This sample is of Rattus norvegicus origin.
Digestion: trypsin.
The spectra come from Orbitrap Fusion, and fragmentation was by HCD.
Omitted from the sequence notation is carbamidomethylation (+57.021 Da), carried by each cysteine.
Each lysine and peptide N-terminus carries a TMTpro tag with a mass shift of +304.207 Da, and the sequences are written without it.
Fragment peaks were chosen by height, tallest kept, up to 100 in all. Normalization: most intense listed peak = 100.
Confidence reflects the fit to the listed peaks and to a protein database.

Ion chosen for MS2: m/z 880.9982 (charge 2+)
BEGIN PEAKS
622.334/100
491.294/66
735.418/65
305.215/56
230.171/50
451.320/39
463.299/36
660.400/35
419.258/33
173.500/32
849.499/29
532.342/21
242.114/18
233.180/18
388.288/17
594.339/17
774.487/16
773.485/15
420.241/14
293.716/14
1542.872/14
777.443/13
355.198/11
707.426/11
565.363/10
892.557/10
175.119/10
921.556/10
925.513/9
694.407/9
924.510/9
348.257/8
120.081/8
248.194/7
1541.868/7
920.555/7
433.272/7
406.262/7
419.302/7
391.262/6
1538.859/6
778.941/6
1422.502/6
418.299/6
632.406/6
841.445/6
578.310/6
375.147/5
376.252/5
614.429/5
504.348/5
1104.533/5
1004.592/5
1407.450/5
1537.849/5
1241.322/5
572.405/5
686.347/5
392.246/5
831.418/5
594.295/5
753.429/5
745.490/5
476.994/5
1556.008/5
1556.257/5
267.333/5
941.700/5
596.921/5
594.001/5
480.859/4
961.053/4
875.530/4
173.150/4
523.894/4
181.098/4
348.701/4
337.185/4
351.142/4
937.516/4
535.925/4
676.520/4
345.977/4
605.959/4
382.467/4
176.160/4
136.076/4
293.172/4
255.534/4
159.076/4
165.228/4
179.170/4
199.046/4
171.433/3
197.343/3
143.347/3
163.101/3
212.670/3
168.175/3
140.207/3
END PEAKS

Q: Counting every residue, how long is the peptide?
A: The peptide is 9 residues long.

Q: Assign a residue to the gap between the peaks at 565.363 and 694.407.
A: The separation is 129.044, consistent with glutamate (E) at residue mass 129.043.

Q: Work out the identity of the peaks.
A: {"451.320": "y1 +K", "565.363": "y2 +N", "694.407": "y3 +E", "841.445": "y4 +M(ox)", "419.258": "b1 +N", "532.342": "b2 +L", "660.400": "b3 +Q", "773.485": "b4 +L", "920.555": "b5 +F", "777.443": "y4-CH4SO", "924.510": "y5-CH4SO", "391.262": "a1", "504.348": "a2", "632.406": "a3", "745.490": "a4", "892.557": "a5", "120.081": "F immonium", "305.215": "whole tag", "925.513": "y5-CH4SO M+1"}

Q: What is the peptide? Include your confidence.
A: NLQLFM(ox)ENK
Est. probability: 99%

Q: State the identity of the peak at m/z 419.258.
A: You are looking at b1 at m/z 419.258, which corresponds to the first residue (N), charge 1+.

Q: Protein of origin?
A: DNA topoisomerase 1 (Top1, Q9WUL0), residues 552 to 560.